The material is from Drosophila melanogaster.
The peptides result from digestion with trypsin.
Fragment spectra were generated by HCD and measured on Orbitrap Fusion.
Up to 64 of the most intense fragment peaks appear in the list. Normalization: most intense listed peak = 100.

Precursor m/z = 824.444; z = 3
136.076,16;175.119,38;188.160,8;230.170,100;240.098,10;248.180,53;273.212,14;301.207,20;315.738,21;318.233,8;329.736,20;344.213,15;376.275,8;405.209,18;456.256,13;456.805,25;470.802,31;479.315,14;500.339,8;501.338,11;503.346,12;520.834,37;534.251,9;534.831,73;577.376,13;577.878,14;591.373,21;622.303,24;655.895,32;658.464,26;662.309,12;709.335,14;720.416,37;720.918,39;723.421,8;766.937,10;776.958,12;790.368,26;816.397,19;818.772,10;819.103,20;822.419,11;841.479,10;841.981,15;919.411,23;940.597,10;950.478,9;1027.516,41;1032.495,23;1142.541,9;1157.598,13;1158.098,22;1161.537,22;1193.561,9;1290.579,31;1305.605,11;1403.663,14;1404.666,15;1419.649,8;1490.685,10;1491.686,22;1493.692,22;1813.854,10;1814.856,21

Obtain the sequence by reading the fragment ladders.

Precursor neutral mass is 2470.310 Da (m/z 824.444, charge state 3+).

y ions: C-terminus first, starting mass water plus a proton (19.018):
y1 175.119: +156.101 = R
y3 405.209: +230.090 = maybe E + T, or M + V; order not shown
y4 534.251: +129.042 = E
y5 662.309: +128.058 = Q
y6 790.368: +128.059 = Q
y7 919.411: +129.043 = E
y8 1032.495: +113.084 = L/I
y9 1161.537: +129.042 = E
y10 1290.579: +129.042 = E
y11 1403.663: +113.084 = L/I
y? 1813.854: +410.191 = a gap, not read here
Gap between the last y ion and the whole peptide (MH+): 657.46 = maybe A + K(+229.16), after taking off the terminal +229.16; order not shown

b ladder, starting at 1.007 for a proton, read from the N-terminus:
b1 301.207: +300.200 = A with the terminal +229.16
b2 658.464: +357.257 = K(+229.16)
b? 940.597: +282.133 = a gap, not read here

b 940.597 plus y 1403.663 differs from the neutral mass plus two protons by 128.06 = Q

That gives [TMT6plex]-AK[TMT6plex][gap 282.133]QLEELEQQE[gap 230.090]R; these steps do not settle the rest. Mass does not tell L from I, so L stands for either.

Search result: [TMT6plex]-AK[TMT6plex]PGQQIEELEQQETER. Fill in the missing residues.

PGQ accounts for the 282.133 gap (calc. 282.133).
TE accounts for the 230.090 gap (calc. 230.090).
Calculated mass 2470.307 Da; observed 2470.310 Da.

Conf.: 99%
Fragment annotation: 175.119 y1 | 405.209 y3 | 534.251 y4 | 662.309 y5 | 790.368 y6 | 919.411 y7 | 1032.495 y8 | 1161.537 y9 | 1290.579 y10 | 1403.663 y11 | 1813.854 y15 | 301.207 b1 | 658.464 b2 | 329.736 b2^2 | 940.597 b5 | 470.802 b5^2 | 534.831 b6^2 | 591.373 b7^2 | 655.895 b8^2 | 720.416 b9^2 | 776.958 b10^2 | 841.479 b11^2 | 273.212 a1 | 818.772 parent-17^3 | 230.170 intact tag | 720.918 b9^2 13C | 819.103 parent-17^3 13C | 841.981 b11^2 13C | 1404.666 y11 13C | 1814.856 y15 13C